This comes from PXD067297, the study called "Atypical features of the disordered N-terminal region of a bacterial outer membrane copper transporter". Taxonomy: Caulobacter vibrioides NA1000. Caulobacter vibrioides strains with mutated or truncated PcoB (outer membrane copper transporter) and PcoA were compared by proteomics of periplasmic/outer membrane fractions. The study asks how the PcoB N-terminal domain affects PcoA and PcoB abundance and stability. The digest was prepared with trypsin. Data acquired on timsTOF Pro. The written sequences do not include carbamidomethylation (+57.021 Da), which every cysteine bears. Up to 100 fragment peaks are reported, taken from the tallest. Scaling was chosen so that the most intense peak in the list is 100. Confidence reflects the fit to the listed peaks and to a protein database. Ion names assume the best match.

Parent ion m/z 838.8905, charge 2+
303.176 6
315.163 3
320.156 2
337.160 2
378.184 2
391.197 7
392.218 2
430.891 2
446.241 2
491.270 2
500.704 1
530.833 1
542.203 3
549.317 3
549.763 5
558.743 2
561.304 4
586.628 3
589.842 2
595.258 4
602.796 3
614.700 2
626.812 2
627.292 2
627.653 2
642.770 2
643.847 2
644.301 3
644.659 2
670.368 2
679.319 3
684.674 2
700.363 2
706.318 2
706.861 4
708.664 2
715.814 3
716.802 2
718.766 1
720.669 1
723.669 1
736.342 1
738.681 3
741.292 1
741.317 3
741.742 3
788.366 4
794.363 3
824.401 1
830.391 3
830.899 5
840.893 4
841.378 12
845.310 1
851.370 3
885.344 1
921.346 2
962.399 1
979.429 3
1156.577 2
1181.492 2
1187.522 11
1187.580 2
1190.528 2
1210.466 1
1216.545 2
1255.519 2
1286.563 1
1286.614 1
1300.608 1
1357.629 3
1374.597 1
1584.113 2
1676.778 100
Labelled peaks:
y3 +GAR: 303.176
y6 +FND: 679.319
y7 +G: 736.342
y8 +D: 851.370
y9 +Q: 979.429
y10++ +H: 558.743
y11 +A: 1187.522
y12 +V: 1286.563
y13 +A: 1357.629
y15++ +FA: 788.366
b3 +TFA: 320.156
b4 +A: 391.197
b6 +VA: 561.304
b13: 1374.597
y9-NH3: 962.399
y14-NH3++: 706.318
p-NH3++: 830.391
p: 1676.778
p-NH3++ M+1: 830.899
Putative IDs:
* TFAAVAHQDGFNDGAR - very high, 99%
Modifications: none
Precursor mass error: -2.3 ppm
Explained intensity: 56%
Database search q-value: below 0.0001
From protein: SAM-dependent methyltransferase (CCNA_02530, A0A0H3CA07)
Residues: 96-111
Precursor neutral mass: 1675.766 Da
Peptide ends: one end was not made by the enzyme